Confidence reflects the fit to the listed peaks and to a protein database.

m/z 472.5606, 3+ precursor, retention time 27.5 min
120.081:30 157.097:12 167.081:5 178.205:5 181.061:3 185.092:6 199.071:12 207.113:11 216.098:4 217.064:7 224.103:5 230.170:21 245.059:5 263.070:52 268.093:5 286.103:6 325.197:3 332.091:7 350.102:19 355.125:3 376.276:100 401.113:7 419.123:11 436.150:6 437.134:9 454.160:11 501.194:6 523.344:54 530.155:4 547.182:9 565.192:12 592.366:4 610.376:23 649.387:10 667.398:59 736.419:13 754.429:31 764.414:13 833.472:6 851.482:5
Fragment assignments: {"376.276": "y1", "523.344": "y2", "610.376": "y3", "667.398": "y4", "754.429": "y5", "851.482": "y6", "263.070": "b2", "350.102": "b3", "437.134": "b4", "565.192": "b5", "592.366": "y3-H2O", "649.387": "y4-H2O", "325.197": "y4-H2O++", "736.419": "y5-H2O", "833.472": "y6-H2O", "199.071": "b2-CH4SO", "245.059": "b2-H2O", "286.103": "b3-CH4SO", "332.091": "b3-H2O", "419.123": "b4-H2O", "501.194": "b5-CH4SO", "547.182": "b5-H2O", "157.097": "int PS-CO", "167.081": "int PS-H2O", "185.092": "int PS", "216.098": "int SQ", "120.081": "immonium F", "230.170": "whole tag"}
Call: M[Oxidation]DSSQPSGSFK[TMT6plex] (prob. 99%)
PTMs: oxidation on M1 and a TMT 6/10/11-plex tag on K11; Formula: C56[13C]4H95N14[15N]O22S; Calculated mass: 1414.6601 Da; Precursor error: -0.1 ppm; Bond coverage: 9 of 10; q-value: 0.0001

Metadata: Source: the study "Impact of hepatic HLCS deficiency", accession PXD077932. The biological source of the sample is Mus musculus. Proteolysis: trypsin. Recorded with HCD fragmentation (instrument: Orbitrap Fusion Lumos).